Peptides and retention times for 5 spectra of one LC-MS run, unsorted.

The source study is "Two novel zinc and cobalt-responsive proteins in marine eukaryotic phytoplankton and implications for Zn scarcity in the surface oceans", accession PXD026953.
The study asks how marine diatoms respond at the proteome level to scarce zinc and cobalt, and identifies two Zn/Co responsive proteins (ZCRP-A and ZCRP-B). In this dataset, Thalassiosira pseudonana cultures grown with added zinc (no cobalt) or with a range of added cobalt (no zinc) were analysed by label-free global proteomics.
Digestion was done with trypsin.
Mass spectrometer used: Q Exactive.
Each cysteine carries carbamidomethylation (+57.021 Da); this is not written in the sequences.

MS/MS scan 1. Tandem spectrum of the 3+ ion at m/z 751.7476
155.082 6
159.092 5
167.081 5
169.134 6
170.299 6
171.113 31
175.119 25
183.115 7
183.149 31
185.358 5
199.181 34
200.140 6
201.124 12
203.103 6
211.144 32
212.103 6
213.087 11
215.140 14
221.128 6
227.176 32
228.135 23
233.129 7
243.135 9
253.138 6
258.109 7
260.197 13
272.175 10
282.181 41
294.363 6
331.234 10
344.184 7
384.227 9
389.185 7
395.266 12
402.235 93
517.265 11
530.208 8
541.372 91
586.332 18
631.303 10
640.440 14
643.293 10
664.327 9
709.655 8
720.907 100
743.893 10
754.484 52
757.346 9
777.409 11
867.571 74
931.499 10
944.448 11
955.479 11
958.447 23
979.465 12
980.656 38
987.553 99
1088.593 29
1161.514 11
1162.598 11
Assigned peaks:
- y5+, 541.372
- y8+, 867.571
- y7+, 754.484
- int PLA, 282.181
- y9+, 980.656
- b2+, 171.113
- y6+, 640.440
- y2+, 260.197
- int PLAL, 395.266
- b10+, 944.448
- b6+, 517.265
- b7+, 631.303
- y3+, 331.234
- int PSESEI, 643.293
- int PSESE, 530.208
First choice: AVSTSANPSESEIIINVPLALK (prob. 99%)
Retention time: 129.6 min

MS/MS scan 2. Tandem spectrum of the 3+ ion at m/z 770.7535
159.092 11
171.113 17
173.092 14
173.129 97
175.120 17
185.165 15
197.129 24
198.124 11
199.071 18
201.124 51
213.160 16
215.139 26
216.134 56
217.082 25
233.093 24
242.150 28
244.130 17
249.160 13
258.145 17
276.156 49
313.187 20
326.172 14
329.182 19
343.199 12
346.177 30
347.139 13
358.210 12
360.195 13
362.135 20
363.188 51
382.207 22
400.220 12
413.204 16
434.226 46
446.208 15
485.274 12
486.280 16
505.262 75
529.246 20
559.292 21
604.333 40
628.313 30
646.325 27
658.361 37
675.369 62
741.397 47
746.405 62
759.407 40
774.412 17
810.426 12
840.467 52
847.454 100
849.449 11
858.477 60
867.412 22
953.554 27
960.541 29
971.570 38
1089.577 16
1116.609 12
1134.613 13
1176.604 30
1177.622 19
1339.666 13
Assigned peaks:
- y9+, 847.454
- a2+, 173.129
- y5+, 505.262
- y7+, 675.369
- y8+, 746.405
- b9+, 858.477
- int SK, 216.134
- b9-H2O+, 840.467
- b2+, 201.124
- y3+, 363.188
- y2+, 276.156
- b8-H2O+, 741.397
- y4+, 434.226
- y6+, 604.333
- b8+, 759.407
- b7-H2O+, 628.313
- y12+, 1176.604
- y10+, 960.541
- int AAV, 242.150
- b7+, 646.325
- b10-H2O+, 953.554
- int IT, 215.139
- int SE, 217.082
- int IT-H2O, 197.129
- b5-H2O+, 382.207
- b6-H2O+, 529.246
- int AAVA, 313.187
- b4+, 329.182
- int SE-H2O, 199.071
- int AV, 171.113
- b3+, 258.145
- y5-H2O++, 244.130
- y11+, 1089.577
- int VL, 213.160
- int VL-CO, 185.165
- y3-H2O++, 173.092
- int GAAM[Oxidation], 347.139
- int M[Oxidation]VL, 360.195
- y13+, 1339.666
- int AASK, 358.210
- b11-H2O+, 1116.609
- b5+, 400.220
- int TAAV, 343.199
- int SK-H2O, 198.124
First choice: TVGAAM[Oxidation]VLVLYSEITAAVAASKE (prob. 90%)
Retention time: 150.2 min

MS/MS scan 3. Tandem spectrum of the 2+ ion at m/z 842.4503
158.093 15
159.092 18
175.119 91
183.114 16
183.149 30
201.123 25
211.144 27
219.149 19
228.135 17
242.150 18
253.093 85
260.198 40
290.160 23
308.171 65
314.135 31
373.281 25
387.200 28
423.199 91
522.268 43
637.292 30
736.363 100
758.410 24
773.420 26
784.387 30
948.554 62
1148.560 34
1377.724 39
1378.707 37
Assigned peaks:
- b7+, 736.363
- b4+, 423.199
- int HD, 253.093
- b3+, 308.171
- b5+, 522.268
- y2+, 260.198
- b11+, 1148.560
- int PTD, 314.135
- b6+, 637.292
- y3+, 373.281
- b3-H2O+, 290.160
First choice: GIHDVDVPTDVYLLK (prob. 99%)
Retention time: 139.7 min

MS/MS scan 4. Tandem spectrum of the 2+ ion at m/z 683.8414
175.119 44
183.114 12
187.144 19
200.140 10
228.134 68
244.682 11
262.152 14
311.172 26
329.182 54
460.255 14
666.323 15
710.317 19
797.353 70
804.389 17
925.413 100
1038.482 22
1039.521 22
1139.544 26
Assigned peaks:
- y8+, 925.413
- y7+, 797.353
- b2+, 228.134
- b3+, 329.182
- y1+, 175.119
- b3-H2O+, 311.172
- y10+, 1139.544
- y6+, 710.317
- y2+, 262.152
- a2+, 200.140
First choice: LNTLQSNNGYSR (prob. 99%)
Retention time: 35.1 min

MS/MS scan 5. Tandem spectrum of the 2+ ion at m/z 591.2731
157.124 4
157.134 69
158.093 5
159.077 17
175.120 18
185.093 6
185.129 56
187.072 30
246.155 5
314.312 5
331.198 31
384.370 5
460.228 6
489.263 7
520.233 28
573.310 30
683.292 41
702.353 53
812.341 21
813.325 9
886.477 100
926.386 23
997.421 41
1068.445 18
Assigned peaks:
- a2+, 157.134
- b2+, 185.129
- y5+, 683.292
- y8+, 997.421
- y4+, 520.233
- y7+, 926.386
- y6+, 812.341
- y1+, 175.120
- y9+, 1068.445
- y2+, 246.155
- y1-NH3+, 158.093
First choice: LAANEYNCAR (prob. 99%)
Retention time: 30.4 min